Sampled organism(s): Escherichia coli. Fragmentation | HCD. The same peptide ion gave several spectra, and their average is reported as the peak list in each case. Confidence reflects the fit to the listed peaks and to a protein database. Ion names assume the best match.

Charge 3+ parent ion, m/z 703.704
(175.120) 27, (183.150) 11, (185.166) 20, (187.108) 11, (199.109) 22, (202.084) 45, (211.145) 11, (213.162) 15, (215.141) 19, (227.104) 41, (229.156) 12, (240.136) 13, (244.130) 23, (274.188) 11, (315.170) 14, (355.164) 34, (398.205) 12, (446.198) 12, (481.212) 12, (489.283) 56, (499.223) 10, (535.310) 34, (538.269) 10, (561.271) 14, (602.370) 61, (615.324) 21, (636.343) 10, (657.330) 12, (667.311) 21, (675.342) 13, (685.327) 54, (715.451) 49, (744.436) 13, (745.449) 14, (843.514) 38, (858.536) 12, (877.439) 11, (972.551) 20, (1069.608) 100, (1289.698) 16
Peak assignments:
175.120	y1 +R
274.188	y2 +V
489.283	y4 +SQ
602.370	y5 +L
715.451	y6 +L
843.514	y7 +Q
972.551	y8 +E
1069.608	y9 +P
535.310	y9++
1289.698	y11 +GY
202.084	b2 +SN
315.170	b3 +L
877.439	b8
636.343	y11-H2O++
398.205	b4-H2O
561.271	b5-H2O
675.342	b6-NH3
199.109	internal PE-CO
215.141	internal LT
227.104	internal PE
355.164	internal PEQ
Proposed peptide: SNLTYLQGYPEQLLSQVR (confidence 99%)
Modified residues: none | Theoretical neutral mass: 2108.0902 Da | Bonds covered: 12 of 17 | Protein's organism: Escherichia coli | Stretches of unproven order: S1-N2, T4-Q7, S15-Q16